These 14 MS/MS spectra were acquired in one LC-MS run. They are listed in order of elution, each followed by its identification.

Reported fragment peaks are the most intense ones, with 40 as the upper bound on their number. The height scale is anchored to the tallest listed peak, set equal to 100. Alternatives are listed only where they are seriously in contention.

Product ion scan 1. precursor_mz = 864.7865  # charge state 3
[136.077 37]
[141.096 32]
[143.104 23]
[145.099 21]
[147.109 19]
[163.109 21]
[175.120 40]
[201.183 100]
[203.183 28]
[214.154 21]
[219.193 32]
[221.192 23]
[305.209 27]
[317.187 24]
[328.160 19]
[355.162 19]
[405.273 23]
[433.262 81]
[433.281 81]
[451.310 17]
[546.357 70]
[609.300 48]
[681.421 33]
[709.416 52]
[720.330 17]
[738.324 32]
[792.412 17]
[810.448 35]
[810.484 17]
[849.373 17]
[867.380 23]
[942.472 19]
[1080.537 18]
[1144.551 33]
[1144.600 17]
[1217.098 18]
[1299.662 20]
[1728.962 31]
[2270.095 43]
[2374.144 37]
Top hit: (+304.21)-QLYTPEQEK(+304.21)EEYEAAR [almost certain]
Explained intensity: 36% | Organism: Arachis hypogaea | Precursor neutral mass: 2591.338 Da | Stretches of unproven order: T4-E8, Y12-E13
Annotation: 546.36 [b2] | 709.42 [b3] | 609.30 [y5] | 175.12 [y1] | 136.08 [Y immonium] | 681.42 [a3] | 317.19 [y3] | 405.27 [a1] | 867.38 [y7] | 1299.66 [y8] | 355.16 [int. PEQ] | 942.47 [y13 2+] | 1080.54 [y15 2+] | 720.33 [y6-H2O] | 849.37 [y7-H2O]

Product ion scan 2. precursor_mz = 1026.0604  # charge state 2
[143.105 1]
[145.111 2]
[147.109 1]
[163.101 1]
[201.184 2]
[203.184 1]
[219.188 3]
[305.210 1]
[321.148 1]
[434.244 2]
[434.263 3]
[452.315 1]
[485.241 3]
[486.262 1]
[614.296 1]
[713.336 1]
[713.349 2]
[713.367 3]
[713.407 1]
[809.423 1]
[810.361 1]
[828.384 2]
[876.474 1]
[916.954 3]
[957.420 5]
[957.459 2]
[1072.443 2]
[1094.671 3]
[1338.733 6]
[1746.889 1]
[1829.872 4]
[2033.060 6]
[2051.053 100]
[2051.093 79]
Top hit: (+304.21)-ELK(+304.21)DEDVEFYR [highly likely]
Explained intensity: 42% | Precursor neutral mass: 2050.106 Da | Stretches of unproven order: L2-K3, E8-R11
Annotation: 2051.09 [prec] | 1338.73 [b6] | 957.42 [y7] | 713.37 [y5] | 1094.67 [b4] | 434.26 [b1] | 828.38 [y6] | 1072.44 [y8] | 305.21 [tag ion] | 809.42 [y10 2+] | 614.30 [y4]

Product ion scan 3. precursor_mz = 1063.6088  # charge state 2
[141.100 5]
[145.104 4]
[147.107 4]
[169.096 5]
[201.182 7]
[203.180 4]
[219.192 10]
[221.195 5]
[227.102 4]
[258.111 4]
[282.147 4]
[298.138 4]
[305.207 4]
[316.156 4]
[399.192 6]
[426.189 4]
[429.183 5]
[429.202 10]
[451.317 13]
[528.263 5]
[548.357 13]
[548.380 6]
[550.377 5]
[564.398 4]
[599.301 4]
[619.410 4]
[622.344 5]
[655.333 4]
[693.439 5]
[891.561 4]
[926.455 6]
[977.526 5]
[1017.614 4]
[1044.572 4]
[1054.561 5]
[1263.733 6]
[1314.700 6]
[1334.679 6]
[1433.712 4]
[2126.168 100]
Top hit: (+304.21)-TTDQINEEVVELK(+304.21) [highly likely]
Explained intensity: 14% | Precursor neutral mass: 2125.203 Da | Stretches of unproven order: T1-D3, Q4-I5, E7-V9
Annotation: 451.32 [y1] | 1334.68 [b9] | 1263.73 [y8] | 693.44 [y3] | 977.53 [b6] | 622.34 [b3] | 564.40 [y2]

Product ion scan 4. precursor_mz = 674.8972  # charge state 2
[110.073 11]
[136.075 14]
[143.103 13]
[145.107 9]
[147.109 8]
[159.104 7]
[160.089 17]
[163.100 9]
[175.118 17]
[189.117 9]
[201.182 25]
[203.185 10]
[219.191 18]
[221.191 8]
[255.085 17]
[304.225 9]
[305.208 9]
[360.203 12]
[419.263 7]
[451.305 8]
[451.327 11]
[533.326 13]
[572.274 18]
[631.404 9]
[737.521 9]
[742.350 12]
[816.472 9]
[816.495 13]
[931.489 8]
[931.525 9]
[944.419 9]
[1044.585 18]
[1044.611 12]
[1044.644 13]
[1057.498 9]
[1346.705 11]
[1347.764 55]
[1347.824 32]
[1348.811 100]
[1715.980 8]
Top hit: (+304.21)-IDLTSQIVR [highly likely]
Explained intensity: 26% | Precursor neutral mass: 1347.780 Da | Stretches of unproven order: L3-V8
Annotation: 1348.81 [prec] | 175.12 [y1] | 816.50 [y7] | 533.33 [b2] | 931.53 [y8] | 816.47 [b5-H2O]

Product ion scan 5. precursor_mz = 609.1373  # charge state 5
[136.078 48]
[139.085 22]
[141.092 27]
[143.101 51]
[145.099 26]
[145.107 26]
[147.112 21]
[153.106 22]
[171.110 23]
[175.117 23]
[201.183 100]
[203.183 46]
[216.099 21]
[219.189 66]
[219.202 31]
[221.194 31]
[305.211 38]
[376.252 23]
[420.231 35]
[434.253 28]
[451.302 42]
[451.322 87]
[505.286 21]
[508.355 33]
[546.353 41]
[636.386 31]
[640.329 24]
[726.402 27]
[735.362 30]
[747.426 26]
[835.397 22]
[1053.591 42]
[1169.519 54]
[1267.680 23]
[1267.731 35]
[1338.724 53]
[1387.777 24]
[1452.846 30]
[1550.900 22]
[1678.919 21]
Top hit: (+304.21)-DSGGK(+304.21)VDALVAGIGTGGTIQGAGK(+304.21) [highly likely]
Explained intensity: 31% | Precursor neutral mass: 3040.650 Da | Stretches of unproven order: S2-K5, V6-D7, A11-G12, I13-Q20, G21-A22
Annotation: 451.32 [y1] | 1338.72 [b8] | 1053.59 [b5] | 305.21 [tag ion] | 420.23 [b1] | 1267.73 [b7] | 636.39 [y4] | 726.40 [b9 2+] | 747.43 [y5-NH3] | 1267.68 [b22 2+] | 1550.90 [b10] | 1678.92 [b12]

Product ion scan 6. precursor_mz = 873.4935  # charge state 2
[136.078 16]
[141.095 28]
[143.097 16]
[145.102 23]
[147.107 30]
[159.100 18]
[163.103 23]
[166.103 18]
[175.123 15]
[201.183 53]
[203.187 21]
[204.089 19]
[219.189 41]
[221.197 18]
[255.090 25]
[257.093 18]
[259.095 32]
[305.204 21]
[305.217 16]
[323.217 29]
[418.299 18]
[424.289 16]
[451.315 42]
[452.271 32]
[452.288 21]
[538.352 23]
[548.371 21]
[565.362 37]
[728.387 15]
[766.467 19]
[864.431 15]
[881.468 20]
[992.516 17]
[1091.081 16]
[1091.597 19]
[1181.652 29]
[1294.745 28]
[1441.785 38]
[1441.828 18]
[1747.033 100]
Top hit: (+304.21)-FIGMQVEVSK(+304.21) [almost certain]
Explained intensity: 25% | Precursor neutral mass: 1744.972 Da | Stretches of unproven order: G3-Q5, E7-V8
Annotation: 451.32 [y1] | 565.36 [b2] | 1181.65 [y8] | 1294.75 [y9] | 538.35 [y2] | 452.29 [b1] | 881.47 [b5] | 1091.60 [b7-H2O] | 766.47 [y4] | 424.29 [a1]

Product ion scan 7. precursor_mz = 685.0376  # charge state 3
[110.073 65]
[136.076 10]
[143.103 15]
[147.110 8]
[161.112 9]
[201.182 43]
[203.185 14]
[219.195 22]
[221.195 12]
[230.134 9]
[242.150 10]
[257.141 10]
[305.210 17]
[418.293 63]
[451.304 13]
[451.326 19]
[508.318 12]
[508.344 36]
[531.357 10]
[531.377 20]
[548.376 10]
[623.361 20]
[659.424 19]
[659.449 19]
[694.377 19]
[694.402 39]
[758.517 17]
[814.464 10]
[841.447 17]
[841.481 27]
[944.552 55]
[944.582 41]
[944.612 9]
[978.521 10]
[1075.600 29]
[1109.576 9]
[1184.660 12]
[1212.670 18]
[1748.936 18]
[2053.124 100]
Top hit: (+304.21)-ILQVADMHFADGK(+304.21) [almost certain]
Explained intensity: 50% | Organism: Arachis hypogaea | Precursor neutral mass: 2052.091 Da | Stretches of unproven order: A5-D6
Annotation: 110.07 [H immonium] | 418.29 [b1] | 944.58 [b6] | 694.40 [y4] | 508.34 [y2] | 1075.60 [b7] | 841.48 [y5] | 531.38 [b2] | 623.36 [y3] | 659.45 [b3] | 451.33 [y1] | 1212.67 [b8] | 305.21 [tag ion] | 758.52 [b4] | 978.52 [y6] | 242.15 [int. LQ] | 1109.58 [y7]

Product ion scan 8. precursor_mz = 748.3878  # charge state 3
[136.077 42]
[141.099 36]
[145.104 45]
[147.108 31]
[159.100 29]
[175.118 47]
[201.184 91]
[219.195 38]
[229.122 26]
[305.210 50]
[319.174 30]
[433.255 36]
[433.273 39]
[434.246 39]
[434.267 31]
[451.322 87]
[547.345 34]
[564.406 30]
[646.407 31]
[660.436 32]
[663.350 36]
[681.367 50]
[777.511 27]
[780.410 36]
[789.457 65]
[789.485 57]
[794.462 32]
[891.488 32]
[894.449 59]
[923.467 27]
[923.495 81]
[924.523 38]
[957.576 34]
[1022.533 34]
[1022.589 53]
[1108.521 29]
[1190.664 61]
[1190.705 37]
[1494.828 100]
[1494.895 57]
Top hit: (+304.21)-TTSSLEVIDVSNNFISGR [highly likely]
Explained intensity: 23% | Precursor neutral mass: 2242.142 Da | Stretches of unproven order: T1-S4, V7-I8, D9-V10, S11-I15, S16-G17
Annotation: 923.50 [b6] | 894.45 [y8] | 305.21 [tag ion] | 681.37 [b4] | 175.12 [y1] | 663.35 [b4-H2O] | 794.46 [b5] | 319.17 [y3] | 1108.52 [y10]

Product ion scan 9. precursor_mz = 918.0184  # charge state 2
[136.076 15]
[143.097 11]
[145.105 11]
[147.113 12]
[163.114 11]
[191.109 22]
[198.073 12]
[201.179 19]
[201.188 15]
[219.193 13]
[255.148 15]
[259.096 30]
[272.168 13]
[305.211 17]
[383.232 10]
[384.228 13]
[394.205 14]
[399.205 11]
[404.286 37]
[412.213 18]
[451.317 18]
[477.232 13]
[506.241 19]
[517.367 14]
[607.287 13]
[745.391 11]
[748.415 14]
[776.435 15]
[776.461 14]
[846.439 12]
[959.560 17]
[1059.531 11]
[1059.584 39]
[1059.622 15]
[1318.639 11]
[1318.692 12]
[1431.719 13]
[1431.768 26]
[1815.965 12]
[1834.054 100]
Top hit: (+304.21)-VLGSDPVDYLVTPR [highly likely]
Explained intensity: 30% | Organism: Arachis hypogaea | Precursor neutral mass: 1834.022 Da | Stretches of unproven order: G3-D5, P6-T12, P13-R14
Annotation: 1059.58 [y9] | 404.29 [b1] | 1431.77 [y13] | 305.21 [tag ion] | 776.44 [b5] | 136.08 [Y immonium] | 255.15 [y2-NH3] | 517.37 [b2] | 272.17 [y2] | 846.44 [y7-NH3] | 1318.64 [y12]

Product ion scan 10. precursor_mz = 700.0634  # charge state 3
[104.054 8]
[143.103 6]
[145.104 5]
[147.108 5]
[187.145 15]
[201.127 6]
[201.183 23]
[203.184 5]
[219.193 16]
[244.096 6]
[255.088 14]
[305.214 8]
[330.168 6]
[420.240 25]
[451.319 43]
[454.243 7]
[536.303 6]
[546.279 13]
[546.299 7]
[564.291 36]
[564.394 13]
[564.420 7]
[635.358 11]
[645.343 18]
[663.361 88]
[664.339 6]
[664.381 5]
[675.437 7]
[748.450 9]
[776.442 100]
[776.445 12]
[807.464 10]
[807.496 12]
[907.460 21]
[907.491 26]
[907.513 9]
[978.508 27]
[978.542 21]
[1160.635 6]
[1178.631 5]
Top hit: (+304.21)-DGSVLMAVTLDQLK(+304.21) [almost certain]
Explained intensity: 55% | Precursor neutral mass: 2097.168 Da | Stretches of unproven order: G2-S3, V8-T9, D11-Q12
Annotation: 663.36 [b4] | 451.32 [y1] | 564.29 [b3] | 978.51 [b7] | 907.49 [b6] | 420.24 [b1] | 645.34 [b4-H2O] | 546.28 [b3-H2O] | 564.39 [y2] | 776.45 [b5] | 807.50 [y4] | 748.45 [a5] | 104.05 [M immonium] | 305.21 [tag ion] | 675.44 [y3-NH3] | 330.17 [int. TLD] | 536.30 [a3] | 1160.64 [b9-H2O] | 1178.63 [b9]

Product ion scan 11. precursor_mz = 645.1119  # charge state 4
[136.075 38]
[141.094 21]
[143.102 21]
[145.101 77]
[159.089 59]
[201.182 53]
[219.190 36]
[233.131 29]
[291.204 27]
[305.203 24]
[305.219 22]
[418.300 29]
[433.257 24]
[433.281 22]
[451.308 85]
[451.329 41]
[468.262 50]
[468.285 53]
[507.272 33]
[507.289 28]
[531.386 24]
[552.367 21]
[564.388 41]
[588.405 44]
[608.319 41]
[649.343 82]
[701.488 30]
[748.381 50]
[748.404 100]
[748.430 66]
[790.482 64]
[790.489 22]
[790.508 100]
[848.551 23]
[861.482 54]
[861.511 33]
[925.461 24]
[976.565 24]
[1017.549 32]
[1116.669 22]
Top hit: (+304.21)-QSEVIVGVLDTGVWPELK(+304.21) [highly likely]
Explained intensity: 28% | Precursor neutral mass: 2576.418 Da | Stretches of unproven order: Q1-E3, V6-V8, L9-V13, P15-E16
Annotation: 748.40 [b4] | 451.31 [y1] | 649.34 [b3] | 159.09 [W immonium] | 564.39 [y2] | 861.51 [b5] | 976.57 [y5] | 790.49 [y4] | 1116.67 [b8]

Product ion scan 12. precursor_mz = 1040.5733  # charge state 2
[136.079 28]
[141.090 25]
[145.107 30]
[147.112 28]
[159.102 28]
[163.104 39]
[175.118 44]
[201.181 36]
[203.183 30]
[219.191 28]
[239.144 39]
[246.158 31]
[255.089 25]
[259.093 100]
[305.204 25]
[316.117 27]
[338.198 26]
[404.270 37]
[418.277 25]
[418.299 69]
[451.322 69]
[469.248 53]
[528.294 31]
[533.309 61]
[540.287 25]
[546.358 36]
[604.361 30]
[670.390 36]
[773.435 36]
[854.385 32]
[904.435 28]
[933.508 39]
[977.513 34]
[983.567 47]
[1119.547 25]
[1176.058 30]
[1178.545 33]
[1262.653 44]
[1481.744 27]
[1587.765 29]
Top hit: (+304.21)-LNASQSLELAFNIAER [highly likely]
Explained intensity: 13% | Precursor neutral mass: 2079.132 Da | Stretches of unproven order: N2-Q5, S6-E8, L9-E15
Annotation: 418.30 [b1] | 1262.65 [y11] | 175.12 [y1] | 933.51 [y8]

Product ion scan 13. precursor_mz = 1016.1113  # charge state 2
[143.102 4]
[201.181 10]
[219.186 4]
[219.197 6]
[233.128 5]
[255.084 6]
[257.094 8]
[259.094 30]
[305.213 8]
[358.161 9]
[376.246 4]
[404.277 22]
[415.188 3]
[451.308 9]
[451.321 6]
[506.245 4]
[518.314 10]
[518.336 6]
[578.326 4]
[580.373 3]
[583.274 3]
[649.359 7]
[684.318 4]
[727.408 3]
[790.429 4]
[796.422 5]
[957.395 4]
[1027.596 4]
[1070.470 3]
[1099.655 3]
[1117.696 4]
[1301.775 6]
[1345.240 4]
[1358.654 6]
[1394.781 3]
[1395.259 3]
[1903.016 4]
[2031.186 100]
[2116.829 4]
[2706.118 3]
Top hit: (+304.21)-VNPDLALLTINFLQR [highly likely]
Explained intensity: 45% | Precursor neutral mass: 2030.208 Da | Stretches of unproven order: P3-D4, L5-L7, L8-R15
Annotation: 2031.19 [prec] | 404.28 [b1] | 518.31 [b2] | 305.21 [tag ion] | 1301.78 [y11] | 1027.60 [b7] | 1099.66 [y9-H2O]

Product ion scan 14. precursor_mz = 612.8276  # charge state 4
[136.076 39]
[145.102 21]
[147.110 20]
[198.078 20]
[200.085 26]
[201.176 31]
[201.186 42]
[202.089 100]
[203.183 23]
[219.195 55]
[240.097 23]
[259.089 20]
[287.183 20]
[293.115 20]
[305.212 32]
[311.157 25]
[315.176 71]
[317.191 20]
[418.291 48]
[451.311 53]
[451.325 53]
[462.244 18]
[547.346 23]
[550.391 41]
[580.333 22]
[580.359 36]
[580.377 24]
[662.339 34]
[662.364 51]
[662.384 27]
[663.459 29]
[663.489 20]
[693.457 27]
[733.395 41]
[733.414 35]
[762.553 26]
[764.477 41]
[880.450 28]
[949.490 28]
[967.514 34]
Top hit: (+304.21)-LEDAFSLYEQAIAIEK(+304.21) [almost certain]
Explained intensity: 34% | Precursor neutral mass: 2447.281 Da | Stretches of unproven order: F5-S6, L7-I12
Annotation: 451.33 [y1] | 662.36 [b3] | 418.29 [b1] | 733.40 [b4] | 764.48 [y4] | 136.08 [Y immonium] | 580.36 [y2] | 967.51 [b6] | 305.21 [tag ion] | 949.49 [b6-H2O] | 693.46 [y3] | 547.35 [b2]

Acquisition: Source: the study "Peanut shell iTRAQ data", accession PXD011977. Organism of origin: Arachis hypogaea. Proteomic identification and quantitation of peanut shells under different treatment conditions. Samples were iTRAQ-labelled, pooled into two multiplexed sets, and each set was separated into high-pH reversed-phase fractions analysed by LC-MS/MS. Conditions of this sample: run type: fraction series; material: shell; extract: high-pH reversed-phase peptide fraction; itraq channels: mixed treatment conditions. The peptides result from digestion with trypsin. These spectra were measured on TripleTOF 5600.